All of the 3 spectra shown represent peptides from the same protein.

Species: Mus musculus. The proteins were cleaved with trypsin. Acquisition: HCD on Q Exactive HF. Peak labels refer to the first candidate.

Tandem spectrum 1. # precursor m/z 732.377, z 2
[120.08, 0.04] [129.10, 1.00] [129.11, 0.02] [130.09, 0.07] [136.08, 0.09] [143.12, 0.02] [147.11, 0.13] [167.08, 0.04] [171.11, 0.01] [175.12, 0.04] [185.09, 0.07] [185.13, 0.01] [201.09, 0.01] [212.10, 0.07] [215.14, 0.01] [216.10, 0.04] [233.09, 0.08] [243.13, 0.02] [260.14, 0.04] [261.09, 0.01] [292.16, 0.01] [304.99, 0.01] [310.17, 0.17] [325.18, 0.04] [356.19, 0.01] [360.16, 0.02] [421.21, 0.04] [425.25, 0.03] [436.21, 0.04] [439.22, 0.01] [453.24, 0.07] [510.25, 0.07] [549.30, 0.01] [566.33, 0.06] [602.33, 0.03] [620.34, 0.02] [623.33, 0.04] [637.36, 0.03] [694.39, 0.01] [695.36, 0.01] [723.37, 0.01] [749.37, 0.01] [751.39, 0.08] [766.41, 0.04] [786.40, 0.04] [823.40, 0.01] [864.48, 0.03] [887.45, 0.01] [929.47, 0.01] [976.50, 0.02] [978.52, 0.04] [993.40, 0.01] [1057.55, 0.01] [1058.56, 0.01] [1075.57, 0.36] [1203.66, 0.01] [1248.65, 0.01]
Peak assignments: 147.11 = y1 +K | 310.17 = y2 +Y | 439.22 = y3 +E | 510.25 = y4 +A | 623.33 = y5 +I | 751.39 = y7 +GA | 864.48 = y8 +L | 978.52 = y9 +N | 1075.57 = y10 +P | 1203.66 = y11 +K | 602.33 = y11^2 | 261.09 = b2 +EM | 129.10 = y1-H2O | 130.09 = y1-NH3 | 292.16 = y2-H2O | 421.21 = y3-H2O | 1057.55 = y10-H2O | 1058.56 = y10-NH3 | 695.36 = b6-H2O | 823.40 = b8-H2O | 233.09 = a2 | 723.37 = parent-H2O^2 | 143.12 = internal LG-CO | 171.11 = internal LG | 185.13 = internal AI | 201.09 = internal AE | 212.10 = internal PN | 260.14 = internal MK | 325.18 = internal PNL | 356.19 = internal NLGA | 453.24 = internal PNLGA | 566.33 = internal PNLGAI | 136.08 = imm(Y)
Sequence: EMKPNLGAIAEYK, secure

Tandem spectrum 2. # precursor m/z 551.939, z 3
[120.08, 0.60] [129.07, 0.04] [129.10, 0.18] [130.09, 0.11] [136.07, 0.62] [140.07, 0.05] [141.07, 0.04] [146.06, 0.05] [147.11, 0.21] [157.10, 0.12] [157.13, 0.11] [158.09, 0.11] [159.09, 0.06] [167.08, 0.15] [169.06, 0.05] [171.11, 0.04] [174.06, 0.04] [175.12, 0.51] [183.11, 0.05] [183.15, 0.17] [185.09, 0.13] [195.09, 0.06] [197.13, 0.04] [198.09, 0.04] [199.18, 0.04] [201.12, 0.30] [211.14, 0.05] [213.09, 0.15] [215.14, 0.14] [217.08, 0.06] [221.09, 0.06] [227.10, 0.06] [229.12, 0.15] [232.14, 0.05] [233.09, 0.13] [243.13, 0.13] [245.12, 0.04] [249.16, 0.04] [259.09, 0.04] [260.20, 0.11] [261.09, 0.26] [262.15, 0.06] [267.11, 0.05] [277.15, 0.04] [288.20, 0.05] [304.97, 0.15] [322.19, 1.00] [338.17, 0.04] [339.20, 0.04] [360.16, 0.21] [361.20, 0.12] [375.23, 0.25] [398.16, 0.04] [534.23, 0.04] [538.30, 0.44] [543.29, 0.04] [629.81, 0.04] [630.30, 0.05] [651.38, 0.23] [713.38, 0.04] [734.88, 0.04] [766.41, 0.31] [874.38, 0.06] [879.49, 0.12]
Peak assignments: 175.12 = y1 +R | 262.15 = y2 +S | 375.23 = y3 +L | 538.30 = y4 +Y | 651.38 = y5 +I | 766.41 = y6 +D | 879.49 = y7 +L | 261.09 = b2 +ME | 360.16 = b3 +V | 158.09 = y1-NH3 | 245.12 = y2-NH3 | 233.09 = a2 | 136.07 = imm(Y)
Sequence: MEVAQSELDIYLSR, secure

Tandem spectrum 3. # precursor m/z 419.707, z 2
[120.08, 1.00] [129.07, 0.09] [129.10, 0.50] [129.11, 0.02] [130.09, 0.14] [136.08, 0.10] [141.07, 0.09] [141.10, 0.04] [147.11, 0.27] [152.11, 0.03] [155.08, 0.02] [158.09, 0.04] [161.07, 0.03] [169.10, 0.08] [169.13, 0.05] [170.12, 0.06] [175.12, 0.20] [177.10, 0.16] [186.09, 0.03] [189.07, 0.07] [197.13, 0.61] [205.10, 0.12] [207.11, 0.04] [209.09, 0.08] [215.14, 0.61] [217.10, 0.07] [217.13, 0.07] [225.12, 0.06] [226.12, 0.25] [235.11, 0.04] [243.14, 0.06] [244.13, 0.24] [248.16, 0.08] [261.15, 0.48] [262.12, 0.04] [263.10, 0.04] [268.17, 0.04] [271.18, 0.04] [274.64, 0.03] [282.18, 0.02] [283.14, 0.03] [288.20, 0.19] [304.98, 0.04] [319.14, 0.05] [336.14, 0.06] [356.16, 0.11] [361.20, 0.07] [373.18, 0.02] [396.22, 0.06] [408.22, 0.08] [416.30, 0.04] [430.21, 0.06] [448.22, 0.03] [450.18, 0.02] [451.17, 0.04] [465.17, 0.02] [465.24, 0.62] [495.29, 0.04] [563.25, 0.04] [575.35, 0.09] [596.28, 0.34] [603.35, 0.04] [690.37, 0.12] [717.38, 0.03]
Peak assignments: 147.11 = y1 +K | 261.15 = y2 +N | 408.22 = y3 +F | 465.24 = y4 +G | 596.28 = y5 +M | 243.14 = b2 +EL | 129.10 = y1-H2O | 130.09 = y1-NH3 | 244.13 = y2-NH3 | 448.22 = y4-NH3 | 225.12 = b2-H2O | 356.16 = b3-H2O | 215.14 = a2 | 161.07 = internal MG-CO | 177.10 = internal GF-CO | 189.07 = internal MG | 205.10 = internal GF | 262.12 = internal FN | 319.14 = internal GFN | 336.14 = internal MGF | 450.18 = internal MGFN | 120.08 = imm(F)
Sequence: ELMGFNK, secure

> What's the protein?
Structural maintenance of chromosomes protein 4 (Smc4, Q8CG47).

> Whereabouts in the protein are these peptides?
ELMGFNK (482-488), MEVAQSELDIYLSR (497-510), EMKPNLGAIAEYK (1083-1095).

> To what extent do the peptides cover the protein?
3%, that is 34 of 1286 residues.